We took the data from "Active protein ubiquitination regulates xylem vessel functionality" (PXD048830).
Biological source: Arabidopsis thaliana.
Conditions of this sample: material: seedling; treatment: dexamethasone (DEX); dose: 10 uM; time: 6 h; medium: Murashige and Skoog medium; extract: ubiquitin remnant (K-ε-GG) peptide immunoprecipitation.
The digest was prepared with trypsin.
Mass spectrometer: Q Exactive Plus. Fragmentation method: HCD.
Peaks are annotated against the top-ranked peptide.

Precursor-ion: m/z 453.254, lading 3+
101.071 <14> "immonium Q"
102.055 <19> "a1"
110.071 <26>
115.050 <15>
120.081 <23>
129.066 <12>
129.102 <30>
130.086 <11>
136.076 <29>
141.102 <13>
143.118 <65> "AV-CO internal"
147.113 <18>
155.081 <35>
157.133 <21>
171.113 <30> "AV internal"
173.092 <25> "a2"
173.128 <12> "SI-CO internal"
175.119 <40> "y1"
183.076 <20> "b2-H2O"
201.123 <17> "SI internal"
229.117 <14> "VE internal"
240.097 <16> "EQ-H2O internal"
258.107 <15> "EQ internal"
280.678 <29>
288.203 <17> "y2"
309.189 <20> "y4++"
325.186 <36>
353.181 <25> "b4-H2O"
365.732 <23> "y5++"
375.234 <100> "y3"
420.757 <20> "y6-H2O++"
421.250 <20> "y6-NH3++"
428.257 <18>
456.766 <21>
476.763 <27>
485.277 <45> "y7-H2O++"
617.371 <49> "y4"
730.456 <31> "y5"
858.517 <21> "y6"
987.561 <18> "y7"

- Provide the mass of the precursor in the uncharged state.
  With 1.00728 as the proton mass, (m/z − 1.00728) × 3 = 1356.740 Da.

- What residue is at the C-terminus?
  R, arginine.

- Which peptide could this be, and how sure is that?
  EAAVEQLK[+114.0429]SIR, 99%

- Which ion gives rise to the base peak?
  The peak at m/z 375.234 belongs to y3, i.e. the last 3 residues (SIR), charge 1+.

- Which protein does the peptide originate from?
  Peptidyl-prolyl cis-trans isomerase Pin1 (PIN1, Q9SL42), residues 39 to 49.

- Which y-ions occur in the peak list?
  y1, y2, y3, y4, y5, y6 and y7.

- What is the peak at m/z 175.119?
  m/z: 175.119 | Ion: y1 | Description: the last residue (R), charge 1+